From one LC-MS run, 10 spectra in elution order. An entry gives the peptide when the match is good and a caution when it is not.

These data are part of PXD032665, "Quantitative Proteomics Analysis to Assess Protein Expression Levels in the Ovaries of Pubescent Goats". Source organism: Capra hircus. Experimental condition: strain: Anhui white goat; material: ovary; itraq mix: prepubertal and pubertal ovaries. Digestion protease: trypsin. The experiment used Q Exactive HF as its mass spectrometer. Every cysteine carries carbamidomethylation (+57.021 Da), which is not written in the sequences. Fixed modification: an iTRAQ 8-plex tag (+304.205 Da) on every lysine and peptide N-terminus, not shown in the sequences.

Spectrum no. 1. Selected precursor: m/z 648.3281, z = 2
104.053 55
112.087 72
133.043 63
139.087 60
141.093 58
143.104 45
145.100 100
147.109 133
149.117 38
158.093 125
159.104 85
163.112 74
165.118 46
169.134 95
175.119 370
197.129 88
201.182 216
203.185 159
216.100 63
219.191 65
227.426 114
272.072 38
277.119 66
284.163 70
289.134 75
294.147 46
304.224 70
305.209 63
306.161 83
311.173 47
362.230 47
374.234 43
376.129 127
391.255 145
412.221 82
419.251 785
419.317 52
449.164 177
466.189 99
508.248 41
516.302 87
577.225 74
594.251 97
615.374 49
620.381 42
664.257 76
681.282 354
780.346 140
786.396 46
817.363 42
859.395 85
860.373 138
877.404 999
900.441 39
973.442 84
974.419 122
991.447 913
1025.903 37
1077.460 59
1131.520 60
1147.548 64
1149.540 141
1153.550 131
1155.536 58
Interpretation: NPVSQCMR - almost certain
Assignments:
104.053 55 imm(M)
112.087 72 imm(R-NH3)
133.043 63 imm(C(cam))
139.087 60 unassigned
141.093 58 unassigned
143.104 45 unassigned
145.100 100 unassigned
147.109 133 unassigned
149.117 38 unassigned
158.093 125 y1-NH3+
159.104 85 unassigned
163.112 74 unassigned
165.118 46 unassigned
169.134 95 internal PV-CO
175.119 370 y1+
197.129 88 internal PV
201.182 216 unassigned
203.185 159 unassigned
216.100 63 internal SQ
219.191 65 unassigned
227.426 114 unassigned
272.072 38 unassigned
277.119 66 unassigned
284.163 70 unassigned
289.134 75 y2-NH3+
294.147 46 unassigned
304.224 70 unassigned
305.209 63 unassigned
306.161 83 y2+
311.173 47 unassigned
362.230 47 unassigned
374.234 43 unassigned
376.129 127 internal SQC
391.255 145 a1+
412.221 82 internal PVSQ
419.251 785 b1+
419.317 52 unassigned
449.164 177 y3-NH3+
466.189 99 y3+
508.248 41 unassigned
516.302 87 b2+
577.225 74 y4-NH3+
594.251 97 y4+
615.374 49 b3+
620.381 42 unassigned
664.257 76 y5-NH3+
681.282 354 y5+
780.346 140 y6+
786.396 46 unassigned
817.363 42 unassigned
859.395 85 y7-H2O+
860.373 138 y7-NH3+
877.404 999 y7+
900.441 39 unassigned
973.442 84 unassigned
974.419 122 unassigned
991.447 913 unassigned
1025.903 37 unassigned
1077.460 59 unassigned
1131.520 60 unassigned
1147.548 64 unassigned
1149.540 141 unassigned
1153.550 131 unassigned
1155.536 58 unassigned

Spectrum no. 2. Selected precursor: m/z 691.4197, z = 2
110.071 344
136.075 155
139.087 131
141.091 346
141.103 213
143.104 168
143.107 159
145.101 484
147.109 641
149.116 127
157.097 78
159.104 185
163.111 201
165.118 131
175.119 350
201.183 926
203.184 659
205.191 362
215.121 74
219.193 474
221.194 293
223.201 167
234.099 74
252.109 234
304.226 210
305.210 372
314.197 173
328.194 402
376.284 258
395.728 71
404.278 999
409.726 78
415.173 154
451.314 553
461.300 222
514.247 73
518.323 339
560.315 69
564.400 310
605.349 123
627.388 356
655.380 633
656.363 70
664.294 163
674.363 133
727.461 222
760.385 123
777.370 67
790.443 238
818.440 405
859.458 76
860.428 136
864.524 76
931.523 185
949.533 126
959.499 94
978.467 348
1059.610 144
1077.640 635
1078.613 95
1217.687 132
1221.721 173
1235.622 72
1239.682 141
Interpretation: VGGHYLK - almost certain
Assignments:
110.071 344 imm(H)
136.075 155 imm(Y)
139.087 131 unassigned
141.091 346 unassigned
141.103 213 unassigned
143.104 168 unassigned
143.107 159 unassigned
145.101 484 unassigned
147.109 641 unassigned
149.116 127 unassigned
157.097 78 unassigned
159.104 185 unassigned
163.111 201 unassigned
165.118 131 unassigned
175.119 350 unassigned
201.183 926 unassigned
203.184 659 unassigned
205.191 362 unassigned
215.121 74 unassigned
219.193 474 unassigned
221.194 293 unassigned
223.201 167 unassigned
234.099 74 unassigned
252.109 234 internal GGH
304.226 210 unassigned
305.210 372 cleaved tag
314.197 173 unassigned
328.194 402 b4++
376.284 258 a1+
395.728 71 unassigned
404.278 999 b1+
409.726 78 b5++
415.173 154 internal GGHY
451.314 553 y1+
461.300 222 b2+
514.247 73 unassigned
518.323 339 b3+
560.315 69 unassigned
564.400 310 y2+
605.349 123 unassigned
627.388 356 a4+
655.380 633 b4+
656.363 70 unassigned
664.294 163 unassigned
674.363 133 unassigned
727.461 222 y3+
760.385 123 unassigned
777.370 67 unassigned
790.443 238 a5+
818.440 405 b5+
859.458 76 unassigned
860.428 136 unassigned
864.524 76 y4+
931.523 185 b6+
949.533 126 unassigned
959.499 94 unassigned
978.467 348 unassigned
1059.610 144 unassigned
1077.640 635 unassigned
1078.613 95 unassigned
1217.687 132 unassigned
1221.721 173 unassigned
1235.622 72 unassigned
1239.682 141 unassigned

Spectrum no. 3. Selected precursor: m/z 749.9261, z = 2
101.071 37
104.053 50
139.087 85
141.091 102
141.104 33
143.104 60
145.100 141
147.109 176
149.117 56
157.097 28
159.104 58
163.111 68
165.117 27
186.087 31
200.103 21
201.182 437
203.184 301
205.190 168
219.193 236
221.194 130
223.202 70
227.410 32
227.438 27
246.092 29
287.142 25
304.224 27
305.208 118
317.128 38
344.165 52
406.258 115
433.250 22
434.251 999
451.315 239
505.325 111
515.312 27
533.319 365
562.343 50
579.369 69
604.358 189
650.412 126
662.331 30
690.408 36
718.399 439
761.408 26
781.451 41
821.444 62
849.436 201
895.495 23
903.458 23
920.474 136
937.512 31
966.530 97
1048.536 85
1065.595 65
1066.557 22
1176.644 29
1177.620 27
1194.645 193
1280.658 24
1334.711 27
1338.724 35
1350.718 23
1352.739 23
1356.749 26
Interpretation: EVANMAQK - almost certain
Assignments:
101.071 37 imm(Q)
104.053 50 imm(M)
139.087 85 unassigned
141.091 102 unassigned
141.104 33 unassigned
143.104 60 unassigned
145.100 141 unassigned
147.109 176 unassigned
149.117 56 unassigned
157.097 28 unassigned
159.104 58 unassigned
163.111 68 unassigned
165.117 27 unassigned
186.087 31 internal AN
200.103 21 internal AQ
201.182 437 unassigned
203.184 301 unassigned
205.190 168 unassigned
219.193 236 unassigned
221.194 130 unassigned
223.202 70 unassigned
227.410 32 unassigned
227.438 27 unassigned
246.092 29 unassigned
287.142 25 unassigned
304.224 27 unassigned
305.208 118 cleaved tag
317.128 38 internal ANM
344.165 52 unassigned
406.258 115 a1+
433.250 22 unassigned
434.251 999 b1+
451.315 239 y1+
505.325 111 a2+
515.312 27 b2-H2O+
533.319 365 b2+
562.343 50 y2-NH3+
579.369 69 y2+
604.358 189 b3+
650.412 126 y3+
662.331 30 unassigned
690.408 36 a4+
718.399 439 b4+
761.408 26 unassigned
781.451 41 y4+
821.444 62 a5+
849.436 201 b5+
895.495 23 y5+
903.458 23 b6-NH3+
920.474 136 b6+
937.512 31 unassigned
966.530 97 y6+
1048.536 85 b7+
1065.595 65 y7+
1066.557 22 unassigned
1176.644 29 unassigned
1177.620 27 unassigned
1194.645 193 unassigned
1280.658 24 unassigned
1334.711 27 unassigned
1338.724 35 unassigned
1350.718 23 unassigned
1352.739 23 unassigned
1356.749 26 unassigned

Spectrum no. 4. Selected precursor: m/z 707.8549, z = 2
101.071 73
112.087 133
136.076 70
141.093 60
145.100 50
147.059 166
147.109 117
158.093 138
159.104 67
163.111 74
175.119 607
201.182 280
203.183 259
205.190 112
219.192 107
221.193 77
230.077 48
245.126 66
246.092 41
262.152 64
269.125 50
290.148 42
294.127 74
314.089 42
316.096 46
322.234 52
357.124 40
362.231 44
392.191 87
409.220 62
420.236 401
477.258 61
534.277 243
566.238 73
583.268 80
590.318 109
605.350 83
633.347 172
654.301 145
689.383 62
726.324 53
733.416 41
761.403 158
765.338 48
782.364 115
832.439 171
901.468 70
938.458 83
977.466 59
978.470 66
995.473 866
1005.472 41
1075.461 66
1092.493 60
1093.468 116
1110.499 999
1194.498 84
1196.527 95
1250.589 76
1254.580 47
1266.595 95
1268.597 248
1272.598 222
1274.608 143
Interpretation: GNNVYCLDR - almost certain
Assignments:
101.071 73 unassigned
112.087 133 imm(R-NH3)
136.076 70 imm(Y)
141.093 60 unassigned
145.100 50 unassigned
147.059 166 unassigned
147.109 117 unassigned
158.093 138 y1-NH3+
159.104 67 unassigned
163.111 74 unassigned
175.119 607 y1+
201.182 280 unassigned
203.183 259 unassigned
205.190 112 unassigned
219.192 107 unassigned
221.193 77 unassigned
230.077 48 unassigned
245.126 66 unassigned
246.092 41 unassigned
262.152 64 unassigned
269.125 50 unassigned
290.148 42 y2+
294.127 74 unassigned
314.089 42 unassigned
316.096 46 unassigned
322.234 52 unassigned
357.124 40 unassigned
362.231 44 b1+
392.191 87 unassigned
409.220 62 unassigned
420.236 401 unassigned
477.258 61 unassigned
534.277 243 unassigned
566.238 73 unassigned
583.268 80 unassigned
590.318 109 b3+
605.350 83 unassigned
633.347 172 unassigned
654.301 145 unassigned
689.383 62 b4+
726.324 53 y5+
733.416 41 unassigned
761.403 158 unassigned
765.338 48 unassigned
782.364 115 unassigned
832.439 171 unassigned
901.468 70 unassigned
938.458 83 unassigned
977.466 59 unassigned
978.470 66 unassigned
995.473 866 b6-NH3+
1005.472 41 unassigned
1075.461 66 unassigned
1092.493 60 unassigned
1093.468 116 unassigned
1110.499 999 unassigned
1194.498 84 unassigned
1196.527 95 unassigned
1250.589 76 unassigned
1254.580 47 unassigned
1266.595 95 unassigned
1268.597 248 unassigned
1272.598 222 unassigned
1274.608 143 unassigned

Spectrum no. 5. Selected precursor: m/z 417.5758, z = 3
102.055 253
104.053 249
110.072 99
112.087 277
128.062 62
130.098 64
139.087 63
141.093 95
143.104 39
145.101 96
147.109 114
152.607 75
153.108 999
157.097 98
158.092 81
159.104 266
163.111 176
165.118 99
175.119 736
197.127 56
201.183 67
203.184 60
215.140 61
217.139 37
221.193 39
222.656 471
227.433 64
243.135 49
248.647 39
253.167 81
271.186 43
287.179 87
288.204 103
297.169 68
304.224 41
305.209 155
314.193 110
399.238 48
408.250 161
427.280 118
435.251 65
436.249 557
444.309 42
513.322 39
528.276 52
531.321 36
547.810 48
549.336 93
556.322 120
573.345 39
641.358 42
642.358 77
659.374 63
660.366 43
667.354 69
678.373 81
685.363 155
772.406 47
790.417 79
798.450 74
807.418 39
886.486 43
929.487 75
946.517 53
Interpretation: MLEEIRR - highly likely
Assignments:
102.055 253 imm(E)
104.053 249 imm(M)
110.072 99 unassigned
112.087 277 imm(R-NH3)
128.062 62 unassigned
130.098 64 unassigned
139.087 63 unassigned
141.093 95 unassigned
143.104 39 unassigned
145.101 96 unassigned
147.109 114 unassigned
152.607 75 unassigned
153.108 999 unassigned
157.097 98 unassigned
158.092 81 y1-NH3+
159.104 266 unassigned
163.111 176 unassigned
165.118 99 unassigned
175.119 736 y1+
197.127 56 unassigned
201.183 67 unassigned
203.184 60 unassigned
215.140 61 internal LE-CO
217.139 37 unassigned
221.193 39 unassigned
222.656 471 y3++
227.433 64 unassigned
243.135 49 internal LE
248.647 39 unassigned
253.167 81 unassigned
271.186 43 unassigned
287.179 87 y4++
288.204 103 unassigned
297.169 68 unassigned
304.224 41 unassigned
305.209 155 cleaved tag
314.193 110 y2-NH3+
399.238 48 y6-H2O++
408.250 161 a1+
427.280 118 y3-NH3+
435.251 65 unassigned
436.249 557 b1+
444.309 42 y3+
513.322 39 unassigned
528.276 52 internal EEIR
531.321 36 b2-H2O+
547.810 48 unassigned
549.336 93 b2+
556.322 120 y4-NH3+
573.345 39 y4+
641.358 42 unassigned
642.358 77 unassigned
659.374 63 unassigned
660.366 43 b3-H2O+
667.354 69 unassigned
678.373 81 b3+
685.363 155 y5-NH3+
772.406 47 unassigned
790.417 79 unassigned
798.450 74 y6-NH3+
807.418 39 b4+
886.486 43 unassigned
929.487 75 unassigned
946.517 53 unassigned

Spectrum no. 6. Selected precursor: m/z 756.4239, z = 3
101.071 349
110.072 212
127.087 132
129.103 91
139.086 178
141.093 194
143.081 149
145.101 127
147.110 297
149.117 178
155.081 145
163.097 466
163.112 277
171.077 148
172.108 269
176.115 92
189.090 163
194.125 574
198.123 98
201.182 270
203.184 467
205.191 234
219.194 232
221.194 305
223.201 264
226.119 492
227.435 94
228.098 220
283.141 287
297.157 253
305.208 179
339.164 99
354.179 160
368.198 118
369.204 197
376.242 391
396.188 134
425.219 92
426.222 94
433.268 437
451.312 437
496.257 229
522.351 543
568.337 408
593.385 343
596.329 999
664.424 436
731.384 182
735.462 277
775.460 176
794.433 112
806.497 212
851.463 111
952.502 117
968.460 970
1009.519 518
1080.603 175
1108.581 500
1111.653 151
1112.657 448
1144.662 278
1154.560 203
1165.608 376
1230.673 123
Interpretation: AGYPTGTGVGPQAAAAAAK - almost certain
Assignments:
101.071 349 imm(Q)
110.072 212 unassigned
127.087 132 unassigned
129.103 91 unassigned
139.086 178 unassigned
141.093 194 unassigned
143.081 149 unassigned
145.101 127 unassigned
147.110 297 unassigned
149.117 178 unassigned
155.081 145 unassigned
163.097 466 unassigned
163.112 277 unassigned
171.077 148 unassigned
172.108 269 unassigned
176.115 92 unassigned
189.090 163 unassigned
194.125 574 unassigned
198.123 98 unassigned
201.182 270 unassigned
203.184 467 unassigned
205.191 234 unassigned
219.194 232 unassigned
221.194 305 unassigned
223.201 264 unassigned
226.119 492 unassigned
227.435 94 unassigned
228.098 220 unassigned
283.141 287 unassigned
297.157 253 unassigned
305.208 179 cleaved tag
339.164 99 unassigned
354.179 160 unassigned
368.198 118 unassigned
369.204 197 unassigned
376.242 391 unassigned
396.188 134 unassigned
425.219 92 unassigned
426.222 94 unassigned
433.268 437 b2+
451.312 437 y1+
496.257 229 unassigned
522.351 543 y2+
568.337 408 a3+
593.385 343 y3+
596.329 999 b3+
664.424 436 y4+
731.384 182 unassigned
735.462 277 y5+
775.460 176 unassigned
794.433 112 b5+
806.497 212 y6+
851.463 111 unassigned
952.502 117 b7+
968.460 970 unassigned
1009.519 518 b8+
1080.603 175 unassigned
1108.581 500 b9+
1111.653 151 unassigned
1112.657 448 unassigned
1144.662 278 unassigned
1154.560 203 unassigned
1165.608 376 b10+
1230.673 123 unassigned

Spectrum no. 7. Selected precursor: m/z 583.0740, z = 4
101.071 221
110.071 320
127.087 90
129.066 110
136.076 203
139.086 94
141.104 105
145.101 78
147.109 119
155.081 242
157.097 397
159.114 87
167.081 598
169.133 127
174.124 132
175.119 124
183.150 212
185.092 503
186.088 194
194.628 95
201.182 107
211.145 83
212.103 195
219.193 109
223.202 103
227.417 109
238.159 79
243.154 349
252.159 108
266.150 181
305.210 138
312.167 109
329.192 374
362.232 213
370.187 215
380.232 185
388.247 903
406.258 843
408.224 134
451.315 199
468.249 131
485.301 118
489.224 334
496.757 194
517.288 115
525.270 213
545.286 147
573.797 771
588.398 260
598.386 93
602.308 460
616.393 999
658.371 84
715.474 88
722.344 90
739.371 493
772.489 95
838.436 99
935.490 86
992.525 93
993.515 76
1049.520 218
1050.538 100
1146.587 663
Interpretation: TPIVGQPSVPGGPVHLCPGR - almost certain
Assignments:
101.071 221 imm(Q)
110.071 320 imm(H)
127.087 90 internal PG-CO
129.066 110 unassigned
136.076 203 unassigned
139.086 94 unassigned
141.104 105 unassigned
145.101 78 unassigned
147.109 119 unassigned
155.081 242 internal PG
157.097 397 internal VG
159.114 87 unassigned
167.081 598 internal PS-H2O
169.133 127 unassigned
174.124 132 unassigned
175.119 124 y1+
183.150 212 internal PI-CO
185.092 503 internal PS
186.088 194 internal GQ
194.628 95 unassigned
201.182 107 unassigned
211.145 83 internal PI
212.103 195 internal PGG
219.193 109 unassigned
223.202 103 unassigned
227.417 109 unassigned
238.159 79 unassigned
243.154 349 unassigned
252.159 108 unassigned
266.150 181 unassigned
305.210 138 unassigned
312.167 109 y3-NH3+
329.192 374 y3+
362.232 213 unassigned
370.187 215 y6++
380.232 185 unassigned
388.247 903 unassigned
406.258 843 b1+
408.224 134 internal PGGPV
451.315 199 unassigned
468.249 131 y8++
485.301 118 b2-H2O+
489.224 334 y4+
496.757 194 y9++
517.288 115 unassigned
525.270 213 y10++
545.286 147 internal PGGPVH
573.797 771 y11++
588.398 260 a3+
598.386 93 b3-H2O+
602.308 460 y5+
616.393 999 b3+
658.371 84 unassigned
715.474 88 b4+
722.344 90 y6-NH3+
739.371 493 y6+
772.489 95 b5+
838.436 99 y7+
935.490 86 y8+
992.525 93 unassigned
993.515 76 unassigned
1049.520 218 y10+
1050.538 100 unassigned
1146.587 663 y11+

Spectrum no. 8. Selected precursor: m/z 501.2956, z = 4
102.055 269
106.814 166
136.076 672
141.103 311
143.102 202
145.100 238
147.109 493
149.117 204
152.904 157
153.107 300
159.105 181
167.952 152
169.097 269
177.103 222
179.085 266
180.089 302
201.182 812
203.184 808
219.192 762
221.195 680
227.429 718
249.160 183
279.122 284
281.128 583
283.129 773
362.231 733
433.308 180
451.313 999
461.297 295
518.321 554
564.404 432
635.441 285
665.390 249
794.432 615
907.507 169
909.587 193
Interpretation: GVGFELLYSPAIK - highly likely
Assignments:
102.055 269 imm(E)
106.814 166 unassigned
136.076 672 imm(Y)
141.103 311 unassigned
143.102 202 unassigned
145.100 238 unassigned
147.109 493 unassigned
149.117 204 unassigned
152.904 157 unassigned
153.107 300 unassigned
159.105 181 unassigned
167.952 152 unassigned
169.097 269 unassigned
177.103 222 unassigned
179.085 266 unassigned
180.089 302 unassigned
201.182 812 unassigned
203.184 808 unassigned
219.192 762 unassigned
221.195 680 unassigned
227.429 718 unassigned
249.160 183 unassigned
279.122 284 unassigned
281.128 583 unassigned
283.129 773 unassigned
362.231 733 b1+
433.308 180 a2+
451.313 999 y1+
461.297 295 b2+
518.321 554 b3+
564.404 432 y2+
635.441 285 y3+
665.390 249 b4+
794.432 615 b5+
907.507 169 b6+
909.587 193 unassigned

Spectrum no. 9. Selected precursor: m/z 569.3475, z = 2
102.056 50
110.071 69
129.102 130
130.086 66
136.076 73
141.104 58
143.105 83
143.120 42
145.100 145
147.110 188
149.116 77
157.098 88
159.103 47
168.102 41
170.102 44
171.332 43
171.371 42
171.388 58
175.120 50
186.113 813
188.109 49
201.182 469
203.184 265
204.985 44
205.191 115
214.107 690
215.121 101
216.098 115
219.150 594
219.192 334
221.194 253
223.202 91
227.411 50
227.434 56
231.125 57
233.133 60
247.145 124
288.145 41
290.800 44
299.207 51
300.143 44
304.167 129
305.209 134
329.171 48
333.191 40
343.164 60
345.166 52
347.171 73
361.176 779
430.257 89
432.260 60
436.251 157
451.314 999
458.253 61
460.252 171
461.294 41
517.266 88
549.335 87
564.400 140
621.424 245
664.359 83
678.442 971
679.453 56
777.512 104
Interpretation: FLLVGER - about even; else FILVGER - about even
Leucine and isoleucine cannot be told apart here.
Assignments for the first candidate:
102.056 50 imm(E)
110.071 69 unassigned
129.102 130 unassigned
130.086 66 unassigned
136.076 73 unassigned
141.104 58 unassigned
143.105 83 unassigned
143.120 42 unassigned
145.100 145 unassigned
147.110 188 unassigned
149.116 77 unassigned
157.098 88 unassigned
159.103 47 unassigned
168.102 41 unassigned
170.102 44 unassigned
171.332 43 unassigned
171.371 42 unassigned
171.388 58 unassigned
175.120 50 y1+
186.113 813 unassigned
188.109 49 unassigned
201.182 469 unassigned
203.184 265 unassigned
204.985 44 unassigned
205.191 115 unassigned
214.107 690 unassigned
215.121 101 unassigned
216.098 115 unassigned
219.150 594 unassigned
219.192 334 unassigned
221.194 253 unassigned
223.202 91 unassigned
227.411 50 unassigned
227.434 56 unassigned
231.125 57 unassigned
233.133 60 unassigned
247.145 124 unassigned
288.145 41 unassigned
290.800 44 unassigned
299.207 51 unassigned
300.143 44 unassigned
304.167 129 y2+
305.209 134 cleaved tag
329.171 48 unassigned
333.191 40 unassigned
343.164 60 unassigned
345.166 52 unassigned
347.171 73 unassigned
361.176 779 y3+
430.257 89 unassigned
432.260 60 unassigned
436.251 157 unassigned
451.314 999 unassigned
458.253 61 unassigned
460.252 171 y4+
461.294 41 unassigned
517.266 88 unassigned
549.335 87 unassigned
564.400 140 unassigned
621.424 245 unassigned
664.359 83 unassigned
678.442 971 b3+
679.453 56 unassigned
777.512 104 b4+

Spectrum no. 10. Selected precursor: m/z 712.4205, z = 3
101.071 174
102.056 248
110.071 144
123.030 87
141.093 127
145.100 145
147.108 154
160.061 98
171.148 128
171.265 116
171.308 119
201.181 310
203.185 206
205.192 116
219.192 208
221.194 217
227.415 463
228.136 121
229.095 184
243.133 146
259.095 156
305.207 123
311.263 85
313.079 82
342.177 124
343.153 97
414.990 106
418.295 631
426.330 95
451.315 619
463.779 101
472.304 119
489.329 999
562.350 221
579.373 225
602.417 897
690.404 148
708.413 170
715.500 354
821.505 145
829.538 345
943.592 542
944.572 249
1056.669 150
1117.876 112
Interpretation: IAILNNLEELEQK - almost certain
Assignments:
101.071 174 imm(Q)
102.056 248 imm(E)
110.071 144 unassigned
123.030 87 unassigned
141.093 127 unassigned
145.100 145 unassigned
147.108 154 unassigned
160.061 98 unassigned
171.148 128 unassigned
171.265 116 unassigned
171.308 119 unassigned
201.181 310 unassigned
203.185 206 unassigned
205.192 116 unassigned
219.192 208 unassigned
221.194 217 unassigned
227.415 463 unassigned
228.136 121 unassigned
229.095 184 unassigned
243.133 146 internal LE
259.095 156 unassigned
305.207 123 unassigned
311.263 85 unassigned
313.079 82 unassigned
342.177 124 internal LNN
343.153 97 unassigned
414.990 106 unassigned
418.295 631 b1+
426.330 95 unassigned
451.315 619 y1+
463.779 101 unassigned
472.304 119 unassigned
489.329 999 b2+
562.350 221 y2-NH3+
579.373 225 y2+
602.417 897 b3+
690.404 148 y3-H2O+
708.413 170 y3+
715.500 354 b4+
821.505 145 y4+
829.538 345 b5+
943.592 542 b6+
944.572 249 unassigned
1056.669 150 b7+
1117.876 112 unassigned